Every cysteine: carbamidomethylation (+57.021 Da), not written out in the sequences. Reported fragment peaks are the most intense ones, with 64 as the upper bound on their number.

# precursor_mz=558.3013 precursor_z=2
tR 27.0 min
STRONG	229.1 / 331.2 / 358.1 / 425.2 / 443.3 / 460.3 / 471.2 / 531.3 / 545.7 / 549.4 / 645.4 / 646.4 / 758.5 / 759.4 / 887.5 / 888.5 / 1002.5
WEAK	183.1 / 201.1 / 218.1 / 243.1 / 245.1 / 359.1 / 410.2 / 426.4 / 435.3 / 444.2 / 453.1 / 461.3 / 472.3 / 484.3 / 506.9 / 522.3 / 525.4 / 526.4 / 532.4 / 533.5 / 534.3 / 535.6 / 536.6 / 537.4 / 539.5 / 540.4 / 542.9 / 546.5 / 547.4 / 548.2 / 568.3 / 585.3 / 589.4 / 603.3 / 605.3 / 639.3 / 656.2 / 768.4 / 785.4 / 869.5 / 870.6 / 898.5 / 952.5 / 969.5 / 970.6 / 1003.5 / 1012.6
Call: LDEINAELAK, probability 99%
Chemical formula: C48H82N12O18; Calculated monoisotopic mass: 1114.5870 Da; Precursor error: +0.9 ppm; Share of listed intensity explained: 80%; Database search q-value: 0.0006; Source protein: Probable biotin-dependent acyl-coenzyme A carboxylase beta2 subunit (accD2, O86318); Location: 24-33; Species: Mycobacterium tuberculosis; Neutral mass: 1114.588 Da; Stretches of unproven order: none
Fragment ions: a2 or y2-NH3 (201.1) | y2 (218.1) | b2 (229.1) | y3 (331.2) | b3 (358.1) | b3 M+1 (359.1) | a4 or y4-NH3 (443.3) | b4-H2O (453.1) | y4 (460.3) | y4 M+1 (461.3) | b4 (471.2) | b4 M+1 (472.3) | y5 (531.3) | y5 M+1 (532.4) | precursor-H2O++ (549.4) | b5-NH3 (568.3) | b5 (585.3) | b6-NH3 (639.3) | y6 (645.4) | y6 M+1 (646.4) | b6 (656.2) | y7 (758.5) | y7 M+1 (759.4) | b7-NH3 (768.4) | b7 (785.4) | y8-H2O (869.5) | y8 (887.5) | y8 M+1 (888.5) | b8 (898.5) | b9-NH3 (952.5) | b9 (969.5) | b9 M+1 (970.6) | y9 (1002.5) | y9 M+1 (1003.5)

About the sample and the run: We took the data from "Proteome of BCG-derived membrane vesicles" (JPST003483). The biological material was derived from Mycobacterium tuberculosis variant bovis BCG. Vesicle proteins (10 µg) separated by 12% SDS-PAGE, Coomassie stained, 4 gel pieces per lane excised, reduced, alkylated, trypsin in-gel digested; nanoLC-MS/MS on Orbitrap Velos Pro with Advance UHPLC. Proteolysis: trypsin. For these measurements the instrument was LTQ Orbitrap Velos Pro. Fragment m/z values are accurate only to about 0.5.